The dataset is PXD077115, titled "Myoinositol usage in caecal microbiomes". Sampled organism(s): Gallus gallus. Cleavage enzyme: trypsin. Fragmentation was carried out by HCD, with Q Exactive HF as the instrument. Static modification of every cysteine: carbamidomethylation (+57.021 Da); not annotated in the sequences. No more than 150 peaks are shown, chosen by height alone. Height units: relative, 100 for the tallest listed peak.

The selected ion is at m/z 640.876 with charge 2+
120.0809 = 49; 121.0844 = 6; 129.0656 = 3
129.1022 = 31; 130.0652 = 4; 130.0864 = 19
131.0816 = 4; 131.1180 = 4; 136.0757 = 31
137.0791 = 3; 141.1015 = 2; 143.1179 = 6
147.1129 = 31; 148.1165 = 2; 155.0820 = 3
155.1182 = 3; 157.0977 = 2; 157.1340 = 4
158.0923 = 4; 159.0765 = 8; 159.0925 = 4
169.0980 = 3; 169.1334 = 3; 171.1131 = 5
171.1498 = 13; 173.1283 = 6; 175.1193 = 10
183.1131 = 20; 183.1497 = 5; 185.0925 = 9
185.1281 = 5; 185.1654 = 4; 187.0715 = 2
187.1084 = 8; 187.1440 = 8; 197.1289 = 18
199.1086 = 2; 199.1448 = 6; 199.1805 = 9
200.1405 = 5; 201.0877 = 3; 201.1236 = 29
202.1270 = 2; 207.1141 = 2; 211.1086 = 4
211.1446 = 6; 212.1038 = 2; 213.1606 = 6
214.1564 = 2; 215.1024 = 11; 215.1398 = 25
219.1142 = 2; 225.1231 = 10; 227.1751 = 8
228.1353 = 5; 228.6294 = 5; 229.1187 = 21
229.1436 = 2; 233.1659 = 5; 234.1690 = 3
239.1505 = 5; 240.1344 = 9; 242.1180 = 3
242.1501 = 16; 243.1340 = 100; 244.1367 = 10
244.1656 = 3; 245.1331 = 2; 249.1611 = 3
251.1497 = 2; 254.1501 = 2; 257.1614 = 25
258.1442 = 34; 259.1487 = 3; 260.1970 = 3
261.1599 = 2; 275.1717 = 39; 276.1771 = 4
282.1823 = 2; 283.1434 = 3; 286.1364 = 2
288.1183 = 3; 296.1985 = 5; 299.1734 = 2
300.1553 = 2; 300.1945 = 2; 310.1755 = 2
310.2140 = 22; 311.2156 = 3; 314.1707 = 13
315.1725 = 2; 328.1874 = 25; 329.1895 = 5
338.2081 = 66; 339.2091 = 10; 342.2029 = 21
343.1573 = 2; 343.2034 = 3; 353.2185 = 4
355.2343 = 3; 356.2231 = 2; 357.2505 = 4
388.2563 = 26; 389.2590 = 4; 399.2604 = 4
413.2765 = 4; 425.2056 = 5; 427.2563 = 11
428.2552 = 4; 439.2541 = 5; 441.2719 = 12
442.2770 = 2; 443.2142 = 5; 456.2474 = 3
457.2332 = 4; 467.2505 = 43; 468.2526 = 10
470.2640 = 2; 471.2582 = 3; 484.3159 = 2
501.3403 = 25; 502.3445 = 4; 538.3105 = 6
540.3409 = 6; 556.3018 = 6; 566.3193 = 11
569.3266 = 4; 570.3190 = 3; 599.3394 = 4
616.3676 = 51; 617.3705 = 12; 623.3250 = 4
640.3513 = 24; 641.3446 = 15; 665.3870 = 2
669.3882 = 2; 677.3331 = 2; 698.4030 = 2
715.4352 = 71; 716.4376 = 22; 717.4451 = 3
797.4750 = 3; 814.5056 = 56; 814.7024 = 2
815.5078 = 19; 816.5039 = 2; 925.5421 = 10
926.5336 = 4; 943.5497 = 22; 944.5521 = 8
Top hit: (pyro)-QLLEVVDLLQK
Assignment confidence: 99%
Modified residues: cyclisation to pyroglutamate on the N-terminus; Molecular formula: C59H101N13O18; Theoretical neutral mass: 1279.7388 Da; Matched intensity: 72%; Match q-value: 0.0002; From protein: Spectrin beta, non-erythrocytic 5 (SPTBN5, A0A8V0Z6P5); Residues: 530-540; Protein's organism: Gallus gallus; Observed mass: 1279.737 Da
Peaks accounted for: int LE = 243.1340; y(6) = 715.4352; b(3) = 338.2081; y(7) = 814.5056; y(5) = 616.3676; b(4) = 467.2505; y(2) = 275.1717; y(2)-NH3 = 258.1442; y(1) = 147.1129; y(1)-H2O = 129.1022; int EV-CO = 201.1236; y(3) = 388.2563; int EVV = 328.1874; y(2)-H2O = 257.1614; y(4) = 501.3403; int LE-CO = 215.1398; a(3) = 310.2140; y(8) = 943.5497; y(6) 13C = 716.4376; int LEV = 342.2029; int EV = 229.1187; y(1)-NH3 = 130.0864; y(7) 13C = 815.5078; a(2) = 197.1289; int LQ = 242.1501; int VVD = 314.1707; int VV-CO = 171.1498; int LEVV = 441.2719; y(5) 13C = 617.3705; b(5) = 566.3193; int VVDL = 427.2563; int VD = 215.1024; b(3) 13C = 339.2091; b(2) = 225.1231; y(8)-H2O = 925.5421; b(4) 13C = 468.2526; int LE 13C = 244.1367; int LL-CO = 199.1805; int VD-CO = 187.1084; y(8) 13C = 944.5521; int LL = 227.1751; int VV = 199.1448; int EVVD = 443.2142; a(4) = 439.2541; int EVV 13C = 329.1895; int EV-H2O = 211.1086; y(3) 13C = 389.2590; y(4) 13C = 502.3445; y(5)-NH3 = 599.3394; y(2) 13C = 276.1771; int VVDL 13C = 428.2552; y(7)-NH3 = 797.4750; int LEV 13C = 343.2034; int LLQ = 355.2343; y(6) 13C2 = 717.4451; y(2)-NH3 13C = 259.1487; a(3) 13C = 311.2156; y(4)-NH3 = 484.3159; y(7) 13C2 = 816.5039; int LQ-CO = 214.1564; int EVV-H2O = 310.1755; y(6)-NH3 = 698.4030; int LEVV 13C = 442.2770; int DLLQ = 470.2640; b(6) = 665.3870; int EV-CO 13C = 202.1270; y(1) 13C = 148.1165; b(2)-H2O = 207.1141; int VVD 13C = 315.1725